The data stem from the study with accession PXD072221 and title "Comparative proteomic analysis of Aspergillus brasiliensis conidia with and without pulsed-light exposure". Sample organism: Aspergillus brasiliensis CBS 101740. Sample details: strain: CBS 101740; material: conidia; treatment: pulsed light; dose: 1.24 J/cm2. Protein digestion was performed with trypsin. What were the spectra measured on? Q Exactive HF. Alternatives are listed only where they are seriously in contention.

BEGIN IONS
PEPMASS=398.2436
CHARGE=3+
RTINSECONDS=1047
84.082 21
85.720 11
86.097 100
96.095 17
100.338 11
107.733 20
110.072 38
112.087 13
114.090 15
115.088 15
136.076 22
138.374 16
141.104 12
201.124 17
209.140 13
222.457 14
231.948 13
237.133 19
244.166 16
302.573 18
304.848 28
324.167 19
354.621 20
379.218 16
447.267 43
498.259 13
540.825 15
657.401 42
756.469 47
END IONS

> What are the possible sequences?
{"ISVHVTVRGPK": "99%"}

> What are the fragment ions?
immonium K-NH3 = 84.082; immonium L/I = 86.097; immonium H = 110.072; immonium R-NH3 = 112.087; b2 = 201.124; int. VH-CO = 209.140; int. VH = 237.133; y2 = 244.166; int. SVH = 324.167; y8^2 = 447.267; y6 = 657.401; y7 = 756.469

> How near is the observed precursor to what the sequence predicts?
Theoretical m/z = 398.2435, thus error = +0.2 ppm.

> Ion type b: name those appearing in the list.
b2.

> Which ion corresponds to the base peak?
At m/z 86.097 the ion is immonium L/I, which denotes the immonium ion of leucine or isoleucine.